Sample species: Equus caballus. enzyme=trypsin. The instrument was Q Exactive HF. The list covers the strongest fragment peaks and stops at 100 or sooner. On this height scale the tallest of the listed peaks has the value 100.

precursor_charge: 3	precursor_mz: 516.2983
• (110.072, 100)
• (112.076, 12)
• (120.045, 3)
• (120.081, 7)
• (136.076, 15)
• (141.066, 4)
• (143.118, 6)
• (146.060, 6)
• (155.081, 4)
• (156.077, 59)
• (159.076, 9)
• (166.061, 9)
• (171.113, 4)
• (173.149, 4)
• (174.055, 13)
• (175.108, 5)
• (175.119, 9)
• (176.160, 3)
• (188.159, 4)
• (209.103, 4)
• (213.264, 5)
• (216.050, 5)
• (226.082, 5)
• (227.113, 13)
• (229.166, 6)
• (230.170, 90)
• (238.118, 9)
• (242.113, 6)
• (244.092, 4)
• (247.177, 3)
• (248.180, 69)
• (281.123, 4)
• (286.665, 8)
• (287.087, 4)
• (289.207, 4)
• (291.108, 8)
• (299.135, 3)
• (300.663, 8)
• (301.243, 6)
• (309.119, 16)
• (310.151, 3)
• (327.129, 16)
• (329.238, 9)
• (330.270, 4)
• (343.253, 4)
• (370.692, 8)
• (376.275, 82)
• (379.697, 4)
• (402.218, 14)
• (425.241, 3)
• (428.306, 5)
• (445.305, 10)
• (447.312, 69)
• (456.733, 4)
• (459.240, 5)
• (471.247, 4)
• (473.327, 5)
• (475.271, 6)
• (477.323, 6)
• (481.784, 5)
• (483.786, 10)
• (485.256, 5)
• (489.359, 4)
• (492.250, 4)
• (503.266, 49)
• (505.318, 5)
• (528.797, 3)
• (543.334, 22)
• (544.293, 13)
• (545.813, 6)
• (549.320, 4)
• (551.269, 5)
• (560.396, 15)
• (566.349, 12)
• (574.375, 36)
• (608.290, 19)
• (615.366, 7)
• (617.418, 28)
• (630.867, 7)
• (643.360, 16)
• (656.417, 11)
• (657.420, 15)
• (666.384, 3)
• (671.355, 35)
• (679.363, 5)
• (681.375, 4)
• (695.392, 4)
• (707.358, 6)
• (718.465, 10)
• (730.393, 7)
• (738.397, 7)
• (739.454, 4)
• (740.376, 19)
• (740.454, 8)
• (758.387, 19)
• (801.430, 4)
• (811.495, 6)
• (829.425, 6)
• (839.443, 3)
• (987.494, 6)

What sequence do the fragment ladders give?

In neutral form, the 3+ precursor at m/z 516.2983 has a mass of 1545.873 Da.

The y-ion series, read from the C-terminus, with a start of 19.018 (water plus a proton):
y1 376.275: +357.257 = K(+229.16)
y2 447.312: +71.037 = A
y3 560.396: +113.084 = L/I
y4 617.418: +57.022 = G
y5 718.465: +101.047 = T
Interval from the last y ion to the full peptide (MH+): 828.42 = an open gap

From a start of one proton (1.007), the b ions read from the N-terminal end:
b2 402.218: +401.211 = perhaps D + G, after taking off the terminal +229.16 (order unknown)
b3 503.266: +101.048 = T
b5 671.355: +168.089 = perhaps A + P (order unknown)
b6 758.387: +87.032 = S
b7 829.425: +71.038 = A
b9 987.494: +158.069 = perhaps A + S, or G + T (order unknown)
The last b ion falls 541.38 short of MH+ minus water, which corresponds to an open gap

Sequence with mass gaps: [401.211]T[168.089]SATGLAK(tmt). L is written for L/I.

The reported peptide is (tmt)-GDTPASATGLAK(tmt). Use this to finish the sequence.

- (tmt)-GD: calculated 401.211, observed 401.211
- PA: calculated 168.090, observed 168.089
Its calculated mass is 1545.877 Da, and the precursor gives 1545.873.

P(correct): 99%
Peak assignments:
376.275  y1
447.312  y2
560.396  y3
617.418  y4
718.465  y5
402.218  b2
503.266  b3
671.355  b5
758.387  b6
829.425  b7
987.494  b9
485.256  b3-H2O
740.376  b6-H2O
475.271  a3
643.360  a5
730.393  a6
801.430  a7
230.170  intact tag